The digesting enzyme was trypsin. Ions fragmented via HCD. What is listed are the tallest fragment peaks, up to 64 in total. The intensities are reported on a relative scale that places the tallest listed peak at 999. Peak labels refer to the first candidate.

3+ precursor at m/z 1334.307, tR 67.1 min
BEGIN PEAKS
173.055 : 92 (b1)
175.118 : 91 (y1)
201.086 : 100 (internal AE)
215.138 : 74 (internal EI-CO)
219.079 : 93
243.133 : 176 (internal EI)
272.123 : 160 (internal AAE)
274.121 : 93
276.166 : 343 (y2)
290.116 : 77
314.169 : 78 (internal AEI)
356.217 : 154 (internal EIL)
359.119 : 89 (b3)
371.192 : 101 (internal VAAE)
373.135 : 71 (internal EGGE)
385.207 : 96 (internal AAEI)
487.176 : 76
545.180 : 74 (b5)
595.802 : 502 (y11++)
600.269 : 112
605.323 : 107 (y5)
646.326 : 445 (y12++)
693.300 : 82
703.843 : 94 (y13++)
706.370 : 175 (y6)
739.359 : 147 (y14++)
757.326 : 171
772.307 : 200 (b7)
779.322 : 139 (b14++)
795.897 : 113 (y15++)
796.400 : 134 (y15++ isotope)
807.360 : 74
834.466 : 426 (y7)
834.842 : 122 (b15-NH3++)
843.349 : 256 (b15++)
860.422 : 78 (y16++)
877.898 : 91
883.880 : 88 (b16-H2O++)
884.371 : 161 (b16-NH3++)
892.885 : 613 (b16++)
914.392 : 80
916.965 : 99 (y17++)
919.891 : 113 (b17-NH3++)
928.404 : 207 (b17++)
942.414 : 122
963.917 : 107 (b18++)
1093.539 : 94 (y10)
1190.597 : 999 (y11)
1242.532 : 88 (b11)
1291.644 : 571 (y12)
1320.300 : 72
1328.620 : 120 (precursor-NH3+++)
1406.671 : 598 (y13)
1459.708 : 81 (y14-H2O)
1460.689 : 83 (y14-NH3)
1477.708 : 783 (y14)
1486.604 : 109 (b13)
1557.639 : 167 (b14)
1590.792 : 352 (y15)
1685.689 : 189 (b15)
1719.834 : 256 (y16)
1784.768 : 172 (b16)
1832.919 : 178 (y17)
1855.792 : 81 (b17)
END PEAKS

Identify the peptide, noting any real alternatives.
(+43.01)-EEGGENLDQAREDAQVAAEILEIADTPSGDKTSLETR - 0.99

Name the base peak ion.
m/z 1190.597 represents y11, namely the last 11 residues (PSGDKTSLETR), charge 1+.

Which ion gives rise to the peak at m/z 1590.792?
The ion y15 accounts for m/z 1590.792: the last 15 residues (IADTPSGDKTSLETR), charge 1+.